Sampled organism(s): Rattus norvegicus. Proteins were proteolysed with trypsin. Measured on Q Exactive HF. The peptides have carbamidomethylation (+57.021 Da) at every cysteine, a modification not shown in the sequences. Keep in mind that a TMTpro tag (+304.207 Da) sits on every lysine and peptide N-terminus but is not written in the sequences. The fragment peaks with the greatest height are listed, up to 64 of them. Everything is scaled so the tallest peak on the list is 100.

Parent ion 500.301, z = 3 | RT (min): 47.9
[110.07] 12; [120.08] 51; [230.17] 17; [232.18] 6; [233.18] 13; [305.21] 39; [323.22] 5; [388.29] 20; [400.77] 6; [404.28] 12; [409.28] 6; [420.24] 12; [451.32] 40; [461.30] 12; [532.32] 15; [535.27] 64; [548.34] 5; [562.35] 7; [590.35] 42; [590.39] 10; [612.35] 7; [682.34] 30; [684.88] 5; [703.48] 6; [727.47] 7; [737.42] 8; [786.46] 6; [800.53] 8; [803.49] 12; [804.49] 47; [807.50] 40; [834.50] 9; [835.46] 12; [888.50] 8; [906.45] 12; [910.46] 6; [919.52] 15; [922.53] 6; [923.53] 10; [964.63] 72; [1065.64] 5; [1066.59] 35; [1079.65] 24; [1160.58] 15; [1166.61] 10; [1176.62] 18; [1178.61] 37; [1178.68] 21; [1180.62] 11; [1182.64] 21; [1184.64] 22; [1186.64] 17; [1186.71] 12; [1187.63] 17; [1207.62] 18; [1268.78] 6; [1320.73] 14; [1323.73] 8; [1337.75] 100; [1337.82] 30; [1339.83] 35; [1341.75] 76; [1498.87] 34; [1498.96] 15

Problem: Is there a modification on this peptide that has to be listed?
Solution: No, none to report.

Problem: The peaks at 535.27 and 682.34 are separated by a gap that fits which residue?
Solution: Peak-to-peak difference 147.07; matches phenylalanine (F), residue mass 147.07.

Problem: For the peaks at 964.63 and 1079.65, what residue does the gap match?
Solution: They sit 115.02 apart, and that matches aspartate (D) (residue mass 115.03).

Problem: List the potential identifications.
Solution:
- DDFPLRK: 90%

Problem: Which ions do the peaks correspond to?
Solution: 451.32 is y1 +K; 409.28 is y4 2+ +PLR; 964.63 is y5 +F; 1079.65 is y6 +D; 420.24 is b1 +D; 535.27 is b2 +D; 682.34 is b3 +F; 590.39 is y2-NH3; 703.48 is y3-NH3; 800.53 is y4-NH3; 400.77 is y4-NH3 2+; 120.08 is imm(F); 305.21 is tag ion